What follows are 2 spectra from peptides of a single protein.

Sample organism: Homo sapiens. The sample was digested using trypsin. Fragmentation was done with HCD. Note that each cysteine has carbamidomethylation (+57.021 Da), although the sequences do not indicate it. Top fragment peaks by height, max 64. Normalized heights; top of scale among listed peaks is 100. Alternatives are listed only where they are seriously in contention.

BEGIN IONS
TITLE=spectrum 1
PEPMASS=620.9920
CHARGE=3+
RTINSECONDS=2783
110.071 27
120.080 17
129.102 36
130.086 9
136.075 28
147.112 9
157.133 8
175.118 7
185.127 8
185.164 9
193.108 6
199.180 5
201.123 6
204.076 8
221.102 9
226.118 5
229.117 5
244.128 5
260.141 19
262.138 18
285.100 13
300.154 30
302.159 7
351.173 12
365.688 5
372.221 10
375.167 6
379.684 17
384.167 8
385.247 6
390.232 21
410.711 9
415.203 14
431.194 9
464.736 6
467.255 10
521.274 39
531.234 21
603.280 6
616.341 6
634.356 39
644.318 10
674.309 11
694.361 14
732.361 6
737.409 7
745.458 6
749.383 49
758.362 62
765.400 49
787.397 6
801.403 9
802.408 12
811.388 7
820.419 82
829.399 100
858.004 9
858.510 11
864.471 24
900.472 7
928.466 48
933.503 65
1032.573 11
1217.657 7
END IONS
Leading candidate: HM(+15.99)VFLGGAVLADIMKDK, probability 99%
Annotated peaks: 829.399 b8, 820.419 y7, 933.503 y8, 758.362 b7, 749.383 y6, 765.400 b8-CH4SO, 928.466 b9, 634.356 y5, 521.274 y4, 129.102 y1-H2O, 300.154 internal LAD, 110.071 Imm-H, 864.471 b9-CH4SO, 531.234 b4, 390.232 y3, 260.141 internal MK, 262.138 y2, 379.684 b7^2, 120.080 Imm-F, 694.361 b7-CH4SO, 415.203 b8^2, 285.100 b2, 351.173 b6^2, 802.408 y7-H2O, 1032.573 y9, 644.318 b5, 467.255 y8^2, 372.221 y3-H2O, 221.102 b2-CH4SO, 431.194 internal ADIM, 130.086 y1-NH3, 801.403 a8, 410.711 y7^2, 147.112 y1, 384.167 b3, 185.127 internal LA, 157.133 internal LA-CO, 1217.657 y12, 811.388 b8-H2O, 900.472 a9, 464.736 b9^2, 201.123 internal DI-CO, 616.341 y5-H2O, 732.361 y6-NH3, 375.167 internal MKD, 229.117 internal DI, 244.128 y2-H2O

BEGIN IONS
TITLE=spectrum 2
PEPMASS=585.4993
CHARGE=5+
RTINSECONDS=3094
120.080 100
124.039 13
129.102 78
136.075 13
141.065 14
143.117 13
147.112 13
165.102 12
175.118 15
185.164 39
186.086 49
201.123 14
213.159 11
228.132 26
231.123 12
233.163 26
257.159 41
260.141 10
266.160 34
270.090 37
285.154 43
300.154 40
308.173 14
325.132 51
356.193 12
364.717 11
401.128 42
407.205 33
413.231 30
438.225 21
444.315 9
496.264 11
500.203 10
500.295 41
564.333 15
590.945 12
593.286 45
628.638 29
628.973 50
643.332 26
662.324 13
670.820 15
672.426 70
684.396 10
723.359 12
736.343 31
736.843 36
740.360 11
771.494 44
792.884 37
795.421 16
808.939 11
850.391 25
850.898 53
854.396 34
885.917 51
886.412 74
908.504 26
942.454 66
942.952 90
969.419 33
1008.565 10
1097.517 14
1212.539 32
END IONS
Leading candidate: KHMVFLGGAVLADIMKDKDNFWMTR, probability 99%
Annotated peaks: 120.080 Imm-F, 942.952 y15^2 isotope, 886.412 y14^2 isotope, 942.454 y15^2, 885.917 y14^2, 628.973 y15^3 isotope, 186.086 internal GGA, 593.286 y4, 285.154 internal GGAV, 300.154 internal LAD, 792.884 y12^2, 736.843 y11^2 isotope, 266.160 b2, 854.396 y6, 407.205 y3, 969.419 y7, 1212.539 y9, 736.343 y11^2, 628.638 y15^3, 228.132 internal LGG, 643.332 b5, 850.391 y13^2, 795.421 b7-H2O, 175.118 y1, 670.820 y10^2, 1097.517 y8, 590.945 y14^3, 723.359 y19^3, 740.360 y5, 496.264 b4

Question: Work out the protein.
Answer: Actin-related protein 2 (ACTR2, P61160).

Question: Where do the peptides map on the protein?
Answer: KHMVFLGGAVLADIMKDKDNFWMTR (351-375), HMVFLGGAVLADIMKDK (352-368).

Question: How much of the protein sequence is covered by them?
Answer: 6% of the protein: 25 of 394 residues.